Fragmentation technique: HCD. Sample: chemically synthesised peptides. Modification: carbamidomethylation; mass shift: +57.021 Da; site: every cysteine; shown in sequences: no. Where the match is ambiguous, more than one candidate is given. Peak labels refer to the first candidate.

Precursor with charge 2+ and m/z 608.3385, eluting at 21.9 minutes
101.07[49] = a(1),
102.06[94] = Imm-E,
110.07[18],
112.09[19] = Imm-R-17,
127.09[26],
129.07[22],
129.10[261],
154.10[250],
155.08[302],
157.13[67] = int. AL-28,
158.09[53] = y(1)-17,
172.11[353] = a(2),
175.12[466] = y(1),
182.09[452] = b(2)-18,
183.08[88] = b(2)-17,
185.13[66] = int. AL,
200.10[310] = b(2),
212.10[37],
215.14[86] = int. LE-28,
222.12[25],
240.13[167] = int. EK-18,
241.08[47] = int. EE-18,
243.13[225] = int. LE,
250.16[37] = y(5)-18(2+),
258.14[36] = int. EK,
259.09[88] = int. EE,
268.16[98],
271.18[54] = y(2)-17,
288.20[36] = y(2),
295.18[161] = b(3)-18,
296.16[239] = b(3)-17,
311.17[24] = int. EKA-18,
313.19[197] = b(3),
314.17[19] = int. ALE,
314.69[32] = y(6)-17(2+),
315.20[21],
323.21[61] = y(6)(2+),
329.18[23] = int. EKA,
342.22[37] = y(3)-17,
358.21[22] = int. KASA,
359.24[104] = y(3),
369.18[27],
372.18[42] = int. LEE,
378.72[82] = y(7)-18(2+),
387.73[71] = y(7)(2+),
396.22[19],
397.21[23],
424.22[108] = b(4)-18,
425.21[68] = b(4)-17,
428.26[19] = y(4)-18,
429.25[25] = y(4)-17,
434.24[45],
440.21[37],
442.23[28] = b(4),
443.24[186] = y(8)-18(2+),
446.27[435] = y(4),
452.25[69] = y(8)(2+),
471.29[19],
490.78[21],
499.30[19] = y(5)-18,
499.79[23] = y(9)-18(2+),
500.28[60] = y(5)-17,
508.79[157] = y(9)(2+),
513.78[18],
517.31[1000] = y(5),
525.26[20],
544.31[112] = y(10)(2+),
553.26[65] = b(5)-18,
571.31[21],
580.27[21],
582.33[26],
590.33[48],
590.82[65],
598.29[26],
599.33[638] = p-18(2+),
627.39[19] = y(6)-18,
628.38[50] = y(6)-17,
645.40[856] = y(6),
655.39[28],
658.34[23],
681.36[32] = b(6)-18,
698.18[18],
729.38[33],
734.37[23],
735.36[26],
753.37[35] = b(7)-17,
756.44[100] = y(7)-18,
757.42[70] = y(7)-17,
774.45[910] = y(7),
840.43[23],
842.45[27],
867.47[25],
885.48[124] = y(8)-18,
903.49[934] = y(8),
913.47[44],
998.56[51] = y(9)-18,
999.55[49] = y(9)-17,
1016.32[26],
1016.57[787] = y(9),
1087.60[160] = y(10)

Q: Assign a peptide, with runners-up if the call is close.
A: QALEEKASALR, 99%